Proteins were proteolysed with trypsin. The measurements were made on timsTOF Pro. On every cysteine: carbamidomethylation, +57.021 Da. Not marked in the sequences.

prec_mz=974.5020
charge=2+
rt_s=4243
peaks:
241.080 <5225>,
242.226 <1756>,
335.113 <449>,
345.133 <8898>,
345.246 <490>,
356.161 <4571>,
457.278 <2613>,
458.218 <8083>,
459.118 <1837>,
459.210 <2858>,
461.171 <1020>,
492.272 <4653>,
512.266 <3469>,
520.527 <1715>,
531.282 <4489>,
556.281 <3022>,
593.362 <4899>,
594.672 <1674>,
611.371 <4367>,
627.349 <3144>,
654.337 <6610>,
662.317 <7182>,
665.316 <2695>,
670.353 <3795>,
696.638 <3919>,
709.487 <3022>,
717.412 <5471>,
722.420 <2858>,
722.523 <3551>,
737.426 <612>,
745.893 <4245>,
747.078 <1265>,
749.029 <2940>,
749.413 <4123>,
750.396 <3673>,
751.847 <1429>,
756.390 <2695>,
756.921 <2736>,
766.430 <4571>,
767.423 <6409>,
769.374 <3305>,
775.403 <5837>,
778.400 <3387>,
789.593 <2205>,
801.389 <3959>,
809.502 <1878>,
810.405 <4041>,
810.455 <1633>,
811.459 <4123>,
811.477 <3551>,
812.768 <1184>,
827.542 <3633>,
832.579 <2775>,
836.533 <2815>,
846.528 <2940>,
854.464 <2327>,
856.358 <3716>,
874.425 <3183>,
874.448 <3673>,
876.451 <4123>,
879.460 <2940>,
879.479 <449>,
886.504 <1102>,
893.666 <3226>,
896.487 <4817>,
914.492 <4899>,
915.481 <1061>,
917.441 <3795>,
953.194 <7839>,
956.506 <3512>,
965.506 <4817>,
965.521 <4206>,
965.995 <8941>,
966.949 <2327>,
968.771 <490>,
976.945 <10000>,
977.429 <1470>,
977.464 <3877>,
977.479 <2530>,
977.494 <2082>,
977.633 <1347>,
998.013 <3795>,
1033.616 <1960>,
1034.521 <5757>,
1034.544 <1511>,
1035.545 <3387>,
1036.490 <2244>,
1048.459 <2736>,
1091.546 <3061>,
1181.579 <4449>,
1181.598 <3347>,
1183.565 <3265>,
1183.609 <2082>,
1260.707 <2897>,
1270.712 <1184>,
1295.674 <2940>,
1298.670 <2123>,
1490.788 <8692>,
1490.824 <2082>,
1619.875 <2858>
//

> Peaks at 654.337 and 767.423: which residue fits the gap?
Between the peaks lies a gap of 113.086, matching leucine or isoleucine (L/I), for which the residue mass is 113.084.

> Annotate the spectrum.
457.28 -> PVLF internal, 458.22 -> b4, 531.28 -> y4, 654.34 -> b6, 662.32 -> y5, 745.89 -> y13(2+), 749.41 -> b7-H2O, 750.40 -> b7-NH3, 767.42 -> b7, 775.40 -> y6, 810.41 -> y14(2+), 874.45 -> y15(2+), 876.45 -> y7, 896.49 -> b8-H2O, 914.49 -> b8, 965.51 -> parent-H2O(2+), 966.00 -> parent-NH3(2+), 977.49 -> y8, 1034.52 -> y9, 1181.60 -> y10, 1490.79 -> y13

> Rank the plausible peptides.
ISQEPVLFGTTIMENIR
Probability correct: 0.99
Alternatives: none

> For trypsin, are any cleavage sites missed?
None.

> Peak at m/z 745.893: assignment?
The ion observed at m/z 745.893 is y13(2+). It represents the last 13 residues (PVLFGTTIMENIR), charge 2+.